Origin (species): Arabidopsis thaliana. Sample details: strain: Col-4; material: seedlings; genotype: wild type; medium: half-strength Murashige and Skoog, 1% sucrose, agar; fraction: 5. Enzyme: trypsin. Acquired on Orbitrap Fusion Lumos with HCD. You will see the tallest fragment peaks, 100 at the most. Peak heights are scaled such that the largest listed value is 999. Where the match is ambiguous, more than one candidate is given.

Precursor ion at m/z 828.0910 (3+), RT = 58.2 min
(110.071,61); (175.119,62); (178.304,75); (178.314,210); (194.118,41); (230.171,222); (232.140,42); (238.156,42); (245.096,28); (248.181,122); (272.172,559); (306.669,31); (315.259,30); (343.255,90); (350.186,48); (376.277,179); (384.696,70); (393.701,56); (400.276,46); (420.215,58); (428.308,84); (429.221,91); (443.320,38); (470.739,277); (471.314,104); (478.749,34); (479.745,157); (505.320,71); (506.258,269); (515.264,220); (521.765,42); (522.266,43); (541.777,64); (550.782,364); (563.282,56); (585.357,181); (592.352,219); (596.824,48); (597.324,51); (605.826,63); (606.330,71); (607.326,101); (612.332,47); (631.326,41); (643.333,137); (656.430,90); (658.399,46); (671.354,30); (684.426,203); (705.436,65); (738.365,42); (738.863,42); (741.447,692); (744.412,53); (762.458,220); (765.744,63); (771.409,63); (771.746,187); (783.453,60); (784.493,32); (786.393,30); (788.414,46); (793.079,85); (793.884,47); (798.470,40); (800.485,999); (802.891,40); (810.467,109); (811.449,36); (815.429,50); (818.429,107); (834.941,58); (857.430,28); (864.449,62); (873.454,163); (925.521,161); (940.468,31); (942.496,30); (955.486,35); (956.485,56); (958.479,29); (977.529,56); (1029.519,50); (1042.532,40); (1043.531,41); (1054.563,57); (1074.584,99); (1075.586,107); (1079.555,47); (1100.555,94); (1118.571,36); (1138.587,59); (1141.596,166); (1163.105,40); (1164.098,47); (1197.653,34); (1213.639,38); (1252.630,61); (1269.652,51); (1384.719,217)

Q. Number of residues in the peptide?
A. Peptide length = 20 residues.

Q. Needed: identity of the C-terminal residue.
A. K (lysine).

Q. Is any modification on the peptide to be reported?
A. Yes. Reportable: a TMT 6/10/11-plex tag on the N-terminus and a TMT 6/10/11-plex tag on K20.

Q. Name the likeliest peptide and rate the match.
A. [+229.1629]-ASSHSSATAALQSEYGLSEK[+229.1629] - very likely, 90%

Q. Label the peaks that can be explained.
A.
110.071,immonium H
230.171,cleaved tag
306.669,b4²⁺
350.186,b5²⁺
376.277,y1
384.696,b6-H2O²⁺
393.701,b6²⁺
420.215,b7-H2O²⁺
429.221,b7²⁺
470.739,b8-H2O²⁺
479.745,b8²⁺
505.320,y2
506.258,b9-H2O²⁺
515.264,b9²⁺
541.777,b10-H2O²⁺
550.782,b10²⁺
592.352,y3
607.326,b11²⁺
612.332,b4
671.354,b12²⁺
705.436,y4
762.458,y5
786.393,b6
857.430,b7
925.521,y6
940.468,b8-H2O
958.479,b8
1029.519,b9
1054.563,y7
1100.555,b10
1141.596,y8
1213.639,b11
1252.630,y9-NH3
1269.652,y9

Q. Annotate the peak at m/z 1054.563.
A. Peak m/z 1054.563 -> y7: the last 7 residues (EYGLSEK), charge 1+.

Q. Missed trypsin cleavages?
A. None were missed.

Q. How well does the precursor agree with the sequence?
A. Calculated m/z 828.0990 implies an error of -9.7 ppm.